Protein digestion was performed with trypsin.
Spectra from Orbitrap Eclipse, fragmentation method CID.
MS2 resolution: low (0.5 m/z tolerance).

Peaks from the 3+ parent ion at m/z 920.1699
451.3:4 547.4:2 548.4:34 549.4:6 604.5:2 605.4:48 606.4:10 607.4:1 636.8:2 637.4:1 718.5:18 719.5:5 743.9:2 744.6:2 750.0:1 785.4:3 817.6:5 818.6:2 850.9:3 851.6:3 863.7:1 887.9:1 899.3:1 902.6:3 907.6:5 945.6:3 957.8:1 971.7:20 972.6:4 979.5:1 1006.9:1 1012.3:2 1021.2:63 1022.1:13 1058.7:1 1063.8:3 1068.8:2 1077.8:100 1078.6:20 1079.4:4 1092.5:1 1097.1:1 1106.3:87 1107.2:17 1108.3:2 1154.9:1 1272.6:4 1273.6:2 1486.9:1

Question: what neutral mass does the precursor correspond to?
M = (m/z − 1.00728) × 3 = 2757.488 Da.

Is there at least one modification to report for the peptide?
Yes, the peptide carries a TMTpro tag on the N-terminus and a TMTpro tag on K20.

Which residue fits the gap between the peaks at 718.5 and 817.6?
Between the peaks lies a gap of 99.1, matching valine (V), for which the residue mass is 99.1.

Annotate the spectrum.
y1 at 451.3 | y2 at 548.4 | y2 13C at 549.4 | y3 at 605.4 | y3 13C at 606.4 | y4 at 718.5 | y4 13C at 719.5 | b12 2+ at 785.4 | y5 at 817.6 | y5 13C at 818.6 | b13 2+ at 850.9 | b14 2+ at 907.6 | y6 at 945.6 | b15 2+ at 971.7 | b16 2+ at 1021.2 | y7 at 1058.7 | b17 2+ at 1077.8 | b18 2+ at 1106.3 | b9 at 1272.6 | b9 13C at 1273.6 | y11 at 1486.9

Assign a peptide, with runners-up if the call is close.
(tmtpro)-VHVSEEGTEPEAMLQVLGPK(tmtpro)
Assignment confidence: 99%
Other candidates: none close

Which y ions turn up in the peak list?
y1, y2, y3, y4, y5, y6, y7 and y11.

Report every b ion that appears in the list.
b9, b12, b13, b14, b15, b16, b17 and b18.

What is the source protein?
Gelsolin (GSN, P06396), residues 258 to 277.